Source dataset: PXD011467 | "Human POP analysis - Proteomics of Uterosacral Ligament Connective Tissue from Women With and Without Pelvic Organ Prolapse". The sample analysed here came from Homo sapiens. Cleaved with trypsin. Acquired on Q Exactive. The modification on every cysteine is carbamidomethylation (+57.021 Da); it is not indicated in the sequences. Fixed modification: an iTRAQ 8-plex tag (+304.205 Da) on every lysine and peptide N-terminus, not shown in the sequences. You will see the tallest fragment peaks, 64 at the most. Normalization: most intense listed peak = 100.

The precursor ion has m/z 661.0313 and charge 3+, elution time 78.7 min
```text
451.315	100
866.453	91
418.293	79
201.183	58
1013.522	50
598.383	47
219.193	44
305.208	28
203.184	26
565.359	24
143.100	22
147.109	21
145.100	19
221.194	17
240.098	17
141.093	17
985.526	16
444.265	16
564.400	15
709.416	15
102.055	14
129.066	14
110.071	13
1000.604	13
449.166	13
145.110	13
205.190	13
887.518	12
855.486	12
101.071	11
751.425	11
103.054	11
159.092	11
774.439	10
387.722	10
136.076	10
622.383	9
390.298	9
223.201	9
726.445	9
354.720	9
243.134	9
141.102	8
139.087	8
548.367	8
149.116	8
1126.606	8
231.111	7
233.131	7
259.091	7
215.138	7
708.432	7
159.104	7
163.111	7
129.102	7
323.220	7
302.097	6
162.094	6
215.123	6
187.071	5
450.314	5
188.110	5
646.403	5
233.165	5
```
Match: IFGEDFIEQFK
P(correct): 99%
Mods: only the fixed ones; Chemical formula: C80[13C]14H141N19[15N]2O25; Mass error: -4.9 ppm; Backbone bonds with an ion: 10 of 10; Protein: Heat shock 70 kDa protein 12A (HSPA12A, O43301); Position in protein: 362-372; Organism: Homo sapiens; Precursor neutral mass: 1980.072 Da; Residues whose order the peaks leave open: none
Peak labels: 451.32 y1; 866.45 b5; 418.29 b1; 1013.52 b6; 598.38 y2; 305.21 tag ion; 565.36 b2; 985.53 a6; 709.42 y3-NH3; 102.06 E immonium; 449.17 int(FGED); 855.49 y4; 101.07 Q immonium; 751.43 b4; 622.38 b3; 390.30 a1; 726.45 y3; 243.13 int(IE); 1126.61 b7; 215.14 int(IE-CO); 708.43 y3-H2O; 302.10 int(GED); 187.07 int(GE)